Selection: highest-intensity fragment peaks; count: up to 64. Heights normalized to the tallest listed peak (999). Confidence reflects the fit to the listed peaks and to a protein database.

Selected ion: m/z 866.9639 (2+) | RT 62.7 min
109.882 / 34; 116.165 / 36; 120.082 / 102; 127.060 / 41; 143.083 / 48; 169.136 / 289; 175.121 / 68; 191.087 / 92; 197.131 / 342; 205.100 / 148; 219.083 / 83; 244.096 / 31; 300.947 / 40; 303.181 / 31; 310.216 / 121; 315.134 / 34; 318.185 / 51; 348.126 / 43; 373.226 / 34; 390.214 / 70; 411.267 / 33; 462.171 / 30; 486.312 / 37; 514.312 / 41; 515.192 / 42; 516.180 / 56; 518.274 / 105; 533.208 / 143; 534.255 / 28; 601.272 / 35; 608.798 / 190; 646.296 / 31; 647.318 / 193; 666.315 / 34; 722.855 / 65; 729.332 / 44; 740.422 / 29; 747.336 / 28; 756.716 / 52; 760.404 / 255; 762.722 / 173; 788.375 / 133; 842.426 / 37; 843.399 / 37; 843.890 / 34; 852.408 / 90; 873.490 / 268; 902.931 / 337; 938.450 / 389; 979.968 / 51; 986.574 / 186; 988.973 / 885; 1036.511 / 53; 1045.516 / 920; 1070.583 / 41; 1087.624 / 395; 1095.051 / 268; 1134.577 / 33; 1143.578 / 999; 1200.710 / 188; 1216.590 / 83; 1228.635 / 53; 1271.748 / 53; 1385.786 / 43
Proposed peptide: SMENALTLLLEQSQR
Conf.: 0.99
PTMs: none
Chemical formula: C72H125N21O26S
Share of listed intensity explained: 28%
Backbone bonds with an ion: 13 of 14
Neutral mass: 1731.913 Da
Order taken from the database: S1-M2
Fragment ions: y1 175.121, a2 191.087, b2 219.083, y2 303.181, internal-ENA 315.134, b3 348.126, y3 390.214, b4 462.171, b5-H2O 515.192, b5-NH3 516.180, y4 518.274, b5 533.208, b6 646.296, y5 647.318, b7-H2O 729.332, b7 747.336, y6 760.404, b8-NH3 843.399, y7 873.490, y8 986.574, y9 1087.624, y10 1200.710, y11 1271.748, y12 1385.786

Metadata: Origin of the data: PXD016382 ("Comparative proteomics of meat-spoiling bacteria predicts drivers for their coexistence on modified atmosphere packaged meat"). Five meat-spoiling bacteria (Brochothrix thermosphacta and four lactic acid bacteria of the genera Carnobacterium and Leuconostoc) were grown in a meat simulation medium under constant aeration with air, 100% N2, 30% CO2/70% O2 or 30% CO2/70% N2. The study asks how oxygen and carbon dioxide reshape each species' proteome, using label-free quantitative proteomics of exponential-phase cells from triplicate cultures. Recorded for this sample: material: bacterial cells; medium: meat simulation medium; time: exponential growth phase. Digestion protease: trypsin. Tandem mass spectra were obtained on Q Exactive HF-X by means of HCD fragmentation.